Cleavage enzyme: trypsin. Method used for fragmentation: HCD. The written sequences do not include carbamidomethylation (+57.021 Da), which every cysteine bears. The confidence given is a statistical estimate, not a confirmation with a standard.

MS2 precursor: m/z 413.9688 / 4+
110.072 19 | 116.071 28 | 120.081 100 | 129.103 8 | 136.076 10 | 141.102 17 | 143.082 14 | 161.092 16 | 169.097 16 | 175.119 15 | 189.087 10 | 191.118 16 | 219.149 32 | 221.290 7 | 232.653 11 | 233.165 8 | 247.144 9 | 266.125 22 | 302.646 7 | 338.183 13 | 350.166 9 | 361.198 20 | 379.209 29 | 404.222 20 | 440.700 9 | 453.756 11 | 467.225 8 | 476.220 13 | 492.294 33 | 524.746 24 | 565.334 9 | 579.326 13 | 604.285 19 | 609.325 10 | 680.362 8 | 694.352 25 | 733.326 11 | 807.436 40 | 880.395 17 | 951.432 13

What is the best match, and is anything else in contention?
HQLILPAFEHEYR (prob. 99%)

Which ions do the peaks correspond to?
110.072 is immonium H, 120.081 is immonium F, 136.076 is immonium Y, 141.102 is int. PA-CO, 169.097 is int. PA, 175.119 is y1, 266.125 is b2, 302.646 is y4++, 338.183 is y2, 350.166 is y8+++, 361.198 is b3-H2O, 379.209 is b3, 440.700 is y6++, 467.225 is y3, 476.220 is y7++, 492.294 is b4, 524.746 is y8++, 604.285 is y4, 733.326 is y5, 880.395 is y6, 951.432 is y7

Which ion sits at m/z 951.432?
The identity of the m/z 951.432 peak is y7: the last 7 residues (AFEHEYR), charge 1+.

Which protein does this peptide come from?
mRNA (2'-O-methyladenosine-N(6)-)-methyltransferase (PCIF1, Q9H4Z3), residues 607 to 619.

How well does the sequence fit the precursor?
The error is -0.6 ppm, given a calculated m/z of 413.9690.

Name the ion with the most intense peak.
The peak at m/z 120.081 is immonium F: the immonium ion of phenylalanine.